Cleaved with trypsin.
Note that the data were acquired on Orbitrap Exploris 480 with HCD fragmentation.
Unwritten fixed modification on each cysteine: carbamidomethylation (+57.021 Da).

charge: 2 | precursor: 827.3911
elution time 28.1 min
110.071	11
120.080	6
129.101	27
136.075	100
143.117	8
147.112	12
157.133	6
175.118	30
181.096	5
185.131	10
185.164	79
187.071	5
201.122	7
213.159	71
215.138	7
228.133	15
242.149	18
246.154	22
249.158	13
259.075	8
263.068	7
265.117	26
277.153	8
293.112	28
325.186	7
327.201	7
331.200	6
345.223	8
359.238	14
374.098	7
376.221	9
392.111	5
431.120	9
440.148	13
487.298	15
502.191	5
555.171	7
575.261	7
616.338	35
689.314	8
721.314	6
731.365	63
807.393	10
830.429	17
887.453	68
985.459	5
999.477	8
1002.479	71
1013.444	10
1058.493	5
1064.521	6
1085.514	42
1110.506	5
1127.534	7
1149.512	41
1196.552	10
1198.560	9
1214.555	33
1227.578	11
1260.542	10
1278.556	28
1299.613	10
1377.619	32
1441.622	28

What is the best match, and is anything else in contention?
VLYEM(+15.99)DGVDEQLAR
Confidence: 0.99
Other possibilities: none

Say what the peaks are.
136.075	Y immonium
175.118	y1
185.164	a2
213.159	b2
242.149	QL internal
246.154	y2
249.158	LY-CO internal
263.068	M(+15.99)D internal
265.117	YE-CO internal
277.153	LY internal
293.112	YE internal
359.238	y3
374.098	EM(+15.99)D-H2O internal
376.221	b3
392.111	EM(+15.99)D internal
440.148	YEM(+15.99) internal
487.298	y4
555.171	YEM(+15.99)D internal
575.261	y10^2
616.338	y5
689.314	y12-CH4SO^2
721.314	y12^2
731.365	y6
830.429	y7
887.453	y8
985.459	y9-NH3
1002.479	y9
1085.514	y10-CH4SO
1149.512	y10
1214.555	y11-CH4SO
1260.542	y11-H2O
1278.556	y11
1377.619	y12-CH4SO
1441.622	y12

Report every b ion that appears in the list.
b2 and b3.